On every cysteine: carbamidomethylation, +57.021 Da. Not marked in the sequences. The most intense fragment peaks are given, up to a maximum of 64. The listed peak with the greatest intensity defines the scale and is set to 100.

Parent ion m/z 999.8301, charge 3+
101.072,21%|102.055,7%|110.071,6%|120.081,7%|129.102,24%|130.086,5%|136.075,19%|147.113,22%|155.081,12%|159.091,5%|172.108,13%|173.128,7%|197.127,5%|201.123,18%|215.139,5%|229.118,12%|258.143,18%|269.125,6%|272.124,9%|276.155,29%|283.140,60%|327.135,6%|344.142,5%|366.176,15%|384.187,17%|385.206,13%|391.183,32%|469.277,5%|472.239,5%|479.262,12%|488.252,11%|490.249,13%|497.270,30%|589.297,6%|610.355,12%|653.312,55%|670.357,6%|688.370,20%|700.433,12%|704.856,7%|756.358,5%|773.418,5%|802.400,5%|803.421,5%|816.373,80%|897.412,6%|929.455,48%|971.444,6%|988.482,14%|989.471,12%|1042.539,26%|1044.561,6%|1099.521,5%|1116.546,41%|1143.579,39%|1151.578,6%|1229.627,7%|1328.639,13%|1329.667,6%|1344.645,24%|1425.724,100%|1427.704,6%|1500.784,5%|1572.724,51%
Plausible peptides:
1) KMDLTVNGEQLDLDPGQTLIYYVDEK (confidence 99%)
Modifications: none | Formula: C132H209N31O46S | Calculated mass: 2996.4689 Da | Error: -0.1 ppm | Explained intensity: 79% | Source protein: Epithelial cell adhesion molecule (EPCAM, P16422) | Order taken from the database: K1-L4, G8-E9, L13-D14, P15-Q17
What each peak is:
101.072,21% "immonium Q"|102.055,7% "immonium E"|110.071,6% "n/a"|120.081,7% "n/a"|129.102,24% "y1-H2O"|130.086,5% "y1-NH3"|136.075,19% "immonium Y"|147.113,22% "y1"|155.081,12% "internal PG"|159.091,5% "n/a"|172.108,13% "n/a"|173.128,7% "internal TV-CO"|197.127,5% "internal LT-H2O"|201.123,18% "internal TV"|215.139,5% "internal LT"|229.118,12% "internal DL"|258.143,18% "y2-H2O"|269.125,6% "n/a"|272.124,9% "n/a"|276.155,29% "y2"|283.140,60% "internal PGQ"|327.135,6% "internal YY"|344.142,5% "internal DLD"|366.176,15% "n/a"|384.187,17% "internal PGQT"|385.206,13% "n/a"|391.183,32% "y3"|469.277,5% "n/a"|472.239,5% "y4-H2O"|479.262,12% "n/a"|488.252,11% "b4"|490.249,13% "y4"|497.270,30% "internal PGQTL"|589.297,6% "b5"|610.355,12% "internal PGQTLI"|653.312,55% "y5"|670.357,6% "b6-H2O"|688.370,20% "b6"|700.433,12% "n/a"|704.856,7% "y12-NH3(2+)"|756.358,5% "n/a"|773.418,5% "n/a"|802.400,5% "b7"|803.421,5% "n/a"|816.373,80% "y6"|897.412,6% "n/a"|929.455,48% "y7"|971.444,6% "b9-NH3"|988.482,14% "b9"|989.471,12% "n/a"|1042.539,26% "y8"|1044.561,6% "n/a"|1099.521,5% "b10-NH3"|1116.546,41% "b10"|1143.579,39% "y9"|1151.578,6% "n/a"|1229.627,7% "b11"|1328.639,13% "n/a"|1329.667,6% "n/a"|1344.645,24% "b12"|1425.724,100% "y12"|1427.704,6% "n/a"|1500.784,5% "n/a"|1572.724,51% "n/a"

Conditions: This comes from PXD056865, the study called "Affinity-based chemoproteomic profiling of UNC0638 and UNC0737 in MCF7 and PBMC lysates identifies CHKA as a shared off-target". Derived from Homo sapiens. Experimental condition: strain: MCF7; material: whole cell lysate; extract: affinity pull-down on immobilised UNC0965 (biotinylated UNC0638). Digestion of the proteins employed trypsin. Instrument | Q Exactive. Fragments with a clear isotope pattern were recalculated as singly charged ions.